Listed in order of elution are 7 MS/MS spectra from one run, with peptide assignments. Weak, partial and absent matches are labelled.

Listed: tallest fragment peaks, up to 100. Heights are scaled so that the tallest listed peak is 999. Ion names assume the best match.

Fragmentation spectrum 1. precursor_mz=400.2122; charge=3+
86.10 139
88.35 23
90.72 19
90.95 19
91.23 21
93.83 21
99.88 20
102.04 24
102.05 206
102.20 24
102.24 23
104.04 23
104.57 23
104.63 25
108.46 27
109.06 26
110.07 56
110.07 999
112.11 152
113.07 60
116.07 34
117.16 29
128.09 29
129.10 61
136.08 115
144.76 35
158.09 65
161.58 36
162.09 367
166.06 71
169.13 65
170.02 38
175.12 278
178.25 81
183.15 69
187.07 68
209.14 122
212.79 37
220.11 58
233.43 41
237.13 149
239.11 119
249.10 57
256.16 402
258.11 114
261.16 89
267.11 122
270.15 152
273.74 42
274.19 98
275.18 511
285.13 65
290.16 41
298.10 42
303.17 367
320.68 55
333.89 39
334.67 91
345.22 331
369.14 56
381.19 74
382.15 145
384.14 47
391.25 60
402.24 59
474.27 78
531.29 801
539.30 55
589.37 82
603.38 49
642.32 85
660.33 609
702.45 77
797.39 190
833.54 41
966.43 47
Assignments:
y1 175.12
y2 274.19
y3 345.22
y4 474.27
y5 531.29
y6 660.33
y7 797.39
b2 303.17
b3 402.24
b4 539.30
b4(2+) 270.15
b5(2+) 334.67
y1-NH3 158.09
y6-H2O 642.32
a1 112.11
a2 275.18
int EG 187.07
int VH-CO 209.14
int VH 237.13
int HE-CO 239.11
int HE-H2O 249.10
int GEA 258.11
int HE 267.11
immonium L/I 86.10
immonium E 102.05
immonium H 110.07
immonium Y 136.08
Top candidate: (+26.02)-LYVHEGEAVR [0.85]
Modifications: an acetaldehyde adduct on the N-terminus

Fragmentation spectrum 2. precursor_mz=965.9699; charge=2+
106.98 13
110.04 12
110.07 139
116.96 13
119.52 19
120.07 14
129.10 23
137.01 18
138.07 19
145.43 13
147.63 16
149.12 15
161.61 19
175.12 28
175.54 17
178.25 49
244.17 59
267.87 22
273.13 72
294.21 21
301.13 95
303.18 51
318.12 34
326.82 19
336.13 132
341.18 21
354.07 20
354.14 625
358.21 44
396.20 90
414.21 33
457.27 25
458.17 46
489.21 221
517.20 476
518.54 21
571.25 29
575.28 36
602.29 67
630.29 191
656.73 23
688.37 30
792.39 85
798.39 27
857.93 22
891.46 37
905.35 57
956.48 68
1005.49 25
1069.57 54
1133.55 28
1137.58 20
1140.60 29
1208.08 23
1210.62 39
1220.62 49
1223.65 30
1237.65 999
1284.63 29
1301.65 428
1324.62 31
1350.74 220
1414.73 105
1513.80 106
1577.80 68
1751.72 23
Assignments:
y1 175.12
y2 303.18
y4 575.28
y5 688.37
y9 1133.55
y11 1301.65
y12 1414.73
y13 1577.80
y14(2+) 857.93
b3 354.14
b4 517.20
b5 630.29
y3-H2O 414.21
y8-CH4SO 956.48
y9-CH4SO 1069.57
y10-CH4SO 1140.60
y11-CH4SO 1237.65
y11-NH3 1284.63
y12-CH4SO 1350.74
y13-CH4SO 1513.80
b3-H2O 336.13
a4 489.21
a5 602.29
int HY-CO 273.13
int HY 301.13
immonium H 110.07
Top candidate: SEHYLPAIQM(+15.99)GIE(+14.02)EQR [0.70]; else SEHYLPAIQM(+15.99)GIEE(+14.02)QR [0.20]
The site of the modification is ambiguous.

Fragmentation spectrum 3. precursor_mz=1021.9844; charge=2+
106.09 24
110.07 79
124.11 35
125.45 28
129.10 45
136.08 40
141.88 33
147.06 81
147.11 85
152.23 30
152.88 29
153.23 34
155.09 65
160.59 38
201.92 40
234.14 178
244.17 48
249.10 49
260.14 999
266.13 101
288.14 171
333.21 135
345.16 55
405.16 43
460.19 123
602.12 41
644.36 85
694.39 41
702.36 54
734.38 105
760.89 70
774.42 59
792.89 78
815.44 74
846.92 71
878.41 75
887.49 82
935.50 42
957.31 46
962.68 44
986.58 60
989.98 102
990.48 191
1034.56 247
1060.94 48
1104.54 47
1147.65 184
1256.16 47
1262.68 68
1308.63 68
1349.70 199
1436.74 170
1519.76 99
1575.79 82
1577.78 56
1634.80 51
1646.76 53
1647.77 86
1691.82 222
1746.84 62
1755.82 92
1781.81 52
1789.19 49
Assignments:
y1 147.11
y2 234.14
y3 333.21
y6 644.36
y8 887.49
y9 1034.56
y10 1147.65
y11 1262.68
y12 1349.70
y13 1436.74
y16 1755.82
y16(2+) 878.41
b2 288.14
b3 345.16
b4 460.19
y1-H2O 129.10
y15-CH4SO 1634.80
y16-CH4SO 1691.82
a1 147.06
a2 260.14
p-CH4SO(2+) 989.98
p-CH4SO(2+) M+1 990.48
Top candidate: (+43.01)-MIGDM(+15.99)SSDIFSRPVDVSK [0.85]
Modifications: carbamylation on the N-terminus and oxidation on M5; Species: Prevotella intermedia

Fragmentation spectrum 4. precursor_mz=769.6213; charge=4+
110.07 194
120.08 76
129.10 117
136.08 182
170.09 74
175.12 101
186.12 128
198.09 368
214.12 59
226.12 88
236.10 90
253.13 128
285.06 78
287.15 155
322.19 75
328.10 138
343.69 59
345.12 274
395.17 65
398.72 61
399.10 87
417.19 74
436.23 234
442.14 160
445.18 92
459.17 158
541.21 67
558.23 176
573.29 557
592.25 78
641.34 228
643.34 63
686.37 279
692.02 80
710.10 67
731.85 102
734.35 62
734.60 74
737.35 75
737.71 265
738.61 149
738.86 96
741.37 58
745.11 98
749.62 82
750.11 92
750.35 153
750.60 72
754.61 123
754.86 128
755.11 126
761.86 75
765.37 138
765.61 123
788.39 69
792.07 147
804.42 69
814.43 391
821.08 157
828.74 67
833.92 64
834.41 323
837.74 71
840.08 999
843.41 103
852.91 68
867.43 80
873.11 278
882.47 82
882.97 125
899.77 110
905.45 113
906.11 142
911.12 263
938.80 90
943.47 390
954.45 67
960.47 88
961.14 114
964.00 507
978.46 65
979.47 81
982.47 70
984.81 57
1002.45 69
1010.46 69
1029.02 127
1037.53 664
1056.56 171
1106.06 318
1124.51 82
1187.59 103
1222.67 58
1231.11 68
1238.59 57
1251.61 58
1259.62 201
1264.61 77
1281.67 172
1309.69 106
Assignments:
y1 175.12
y2 322.19
y3 436.23
y4 573.29
y4(2+) 287.15
y5 686.37
y5(2+) 343.69
y6 814.43
y7 943.47
y8 1056.56
y10 1281.67
y10(2+) 641.34
y13(2+) 804.42
y14(2+) 882.47
y15(2+) 964.00
y16(2+) 1037.53
y16(3+) 692.02
y17(2+) 1106.06
y17(3+) 737.71
y18(2+) 1187.59
y18(3+) 792.07
y19(2+) 1231.11
y19(3+) 821.08
y20(2+) 1259.62
y20(3+) 840.08
y21(3+) 873.11
y22(3+) 911.12
y24(4+) 734.60
b2 198.09
b3 345.12
b4 459.17
b5 558.23
b17(2+) 1010.46
y16-NH3(2+) 1029.02
b3-NH3 328.10
b4-CH4SO 395.17
b4-NH3 442.14
b5-NH3 541.21
a2 170.09
p-NH3(4+) 765.37
int NV-CO 186.12
int NV 214.12
int PQ 226.12
int GSYH 445.18
immonium H 110.07
immonium F 120.08
immonium Y 136.08
p-NH3(4+) M+1 765.61
y14(2+) M+1 882.97
Top candidate: (+26.02)-NGM(+15.99)NVGSYHFYRPQTPQLEQLHNFR [0.85]
Modifications: an acetaldehyde adduct on the N-terminus and oxidation on M3

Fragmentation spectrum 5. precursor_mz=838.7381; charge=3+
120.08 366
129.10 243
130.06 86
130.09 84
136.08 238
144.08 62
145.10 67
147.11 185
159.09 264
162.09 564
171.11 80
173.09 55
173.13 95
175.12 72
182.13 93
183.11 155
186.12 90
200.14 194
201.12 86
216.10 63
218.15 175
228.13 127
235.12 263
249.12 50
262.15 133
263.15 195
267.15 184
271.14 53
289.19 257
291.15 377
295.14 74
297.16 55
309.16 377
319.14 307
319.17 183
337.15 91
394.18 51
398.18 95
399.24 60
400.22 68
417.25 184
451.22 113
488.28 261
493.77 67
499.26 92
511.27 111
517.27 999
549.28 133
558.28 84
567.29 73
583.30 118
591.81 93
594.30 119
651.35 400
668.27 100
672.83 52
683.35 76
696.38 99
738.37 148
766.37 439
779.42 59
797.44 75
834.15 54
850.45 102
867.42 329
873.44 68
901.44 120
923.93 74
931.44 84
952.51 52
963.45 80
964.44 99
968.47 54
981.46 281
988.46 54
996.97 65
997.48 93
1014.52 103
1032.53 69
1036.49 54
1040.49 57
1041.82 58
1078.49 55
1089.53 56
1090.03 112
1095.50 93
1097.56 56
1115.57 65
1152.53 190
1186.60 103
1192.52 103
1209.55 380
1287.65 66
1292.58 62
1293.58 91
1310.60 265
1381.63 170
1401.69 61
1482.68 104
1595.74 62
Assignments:
y1 147.11
y2 218.15
y3 289.19
y3(2+) 145.10
y4 417.25
y5 488.28
y6 651.35
y7 766.37
y8 867.42
y9 981.46
y10 1095.50
y11 1152.53
y12 1209.55
y13 1310.60
y14 1381.63
y15 1482.68
y19(2+) 996.97
y21(2+) 1089.53
b2 337.15
b3 394.18
b8 1032.53
b9(2+) 567.29
y1-H2O 129.10
y1-NH3 130.09
y2-H2O 200.14
y2-NH3 201.12
y4-H2O 399.24
y4-NH3 400.22
y9-H2O 963.45
y9-NH3 964.44
y10-NH3 1078.49
y12-NH3 1192.52
y13-H2O 1292.58
y13-NH3 1293.58
y19-NH3(2+) 988.46
b2-H2O 319.14
b6-H2O 738.37
b7-H2O 901.44
b7-H2O(2+) 451.22
b8-H2O 1014.52
b9-H2O 1115.57
b9-H2O(2+) 558.28
b10-H2O 1186.60
b11-H2O 1287.65
b12-H2O(2+) 672.83
b13-H2O 1401.69
b17-NH3(2+) 923.93
b19-H2O(2+) 1040.49
a1 162.09
a2 309.16
int TA 173.09
int GK 186.12
int NT 216.10
int PH 235.12
int AQA 271.14
int PHY 398.18
int PHYL 511.27
int PHYLTA 683.35
immonium F 120.08
immonium Y 136.08
y19(2+) M+1 997.48
y21(2+) M+1 1090.03
Top candidate: (+42.01)-FFGKPHYLTATGGNNTDYAQAAK [0.60]; else FFGK(+42.01)PHYLTATGGNNTDYAQAAK [0.25]
The site of the modification is ambiguous.
Species: Prevotella intermedia

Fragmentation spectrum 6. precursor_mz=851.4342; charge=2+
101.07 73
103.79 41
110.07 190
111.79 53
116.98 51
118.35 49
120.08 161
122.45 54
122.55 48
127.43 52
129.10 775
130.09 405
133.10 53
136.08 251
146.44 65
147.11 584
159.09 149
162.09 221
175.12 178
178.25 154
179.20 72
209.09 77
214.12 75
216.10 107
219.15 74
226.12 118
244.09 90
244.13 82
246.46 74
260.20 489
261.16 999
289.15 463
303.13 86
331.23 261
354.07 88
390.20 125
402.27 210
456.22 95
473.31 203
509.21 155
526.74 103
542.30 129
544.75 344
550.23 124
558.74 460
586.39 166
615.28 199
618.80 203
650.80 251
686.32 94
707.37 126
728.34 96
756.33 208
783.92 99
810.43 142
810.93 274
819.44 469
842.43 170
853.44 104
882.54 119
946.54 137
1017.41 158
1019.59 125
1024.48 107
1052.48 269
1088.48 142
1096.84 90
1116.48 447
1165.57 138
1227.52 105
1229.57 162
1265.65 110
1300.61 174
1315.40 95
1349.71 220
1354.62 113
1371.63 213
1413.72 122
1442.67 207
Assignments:
y1 147.11
y2 260.20
y3 331.23
y4 402.27
y5 473.31
y6 586.39
y9 946.54
y10(2+) 542.30
y13 1413.72
y13(2+) 707.37
b2 289.15
b3 390.20
b6 756.33
b8 1017.41
b8(2+) 509.21
b9 1116.48
b9(2+) 558.74
b10 1229.57
b10(2+) 615.28
b11(2+) 650.80
b12 1371.63
b12(2+) 686.32
b13 1442.67
y1-H2O 129.10
y1-NH3 130.09
y9-CH4SO 882.54
y13-CH4SO 1349.71
b9-CH4SO 1052.48
b9-NH3(2+) 550.23
b10-CH4SO 1165.57
a2 261.16
a6 728.34
a9 1088.48
p-CH4SO(2+) 819.44
p-H2O(2+) 842.43
int NV 214.12
immonium H 110.07
immonium Y 136.08
Top candidate: (+26.02)-VYTDNHM(+15.99)NVIAAALK [0.50]

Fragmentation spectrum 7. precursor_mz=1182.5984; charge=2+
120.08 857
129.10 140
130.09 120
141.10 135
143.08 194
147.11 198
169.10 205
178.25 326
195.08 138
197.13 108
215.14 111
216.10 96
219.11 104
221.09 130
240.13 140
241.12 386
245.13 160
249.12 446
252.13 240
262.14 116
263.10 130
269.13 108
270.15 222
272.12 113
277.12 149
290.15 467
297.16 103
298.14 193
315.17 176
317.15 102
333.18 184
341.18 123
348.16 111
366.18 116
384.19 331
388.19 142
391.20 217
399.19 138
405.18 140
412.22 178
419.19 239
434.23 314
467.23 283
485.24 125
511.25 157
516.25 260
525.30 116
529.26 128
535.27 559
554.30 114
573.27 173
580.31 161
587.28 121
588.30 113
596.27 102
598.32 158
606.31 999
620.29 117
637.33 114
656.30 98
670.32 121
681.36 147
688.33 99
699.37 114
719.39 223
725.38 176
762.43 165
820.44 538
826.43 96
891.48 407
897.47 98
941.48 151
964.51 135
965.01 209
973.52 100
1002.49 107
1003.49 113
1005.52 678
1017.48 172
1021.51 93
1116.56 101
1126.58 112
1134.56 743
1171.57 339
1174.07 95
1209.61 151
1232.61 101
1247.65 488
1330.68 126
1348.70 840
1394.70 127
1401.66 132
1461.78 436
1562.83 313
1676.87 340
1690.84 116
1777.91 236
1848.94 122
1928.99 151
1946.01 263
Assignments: no ion series assigned
Top candidate: not identified

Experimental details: Taxonomy: Prevotella intermedia ATCC 25611 = DSM 20706. The sample: strain: ATCC 25611. Peptides were generated by digestion with trypsin. The measurements were made on Orbitrap Fusion Lumos.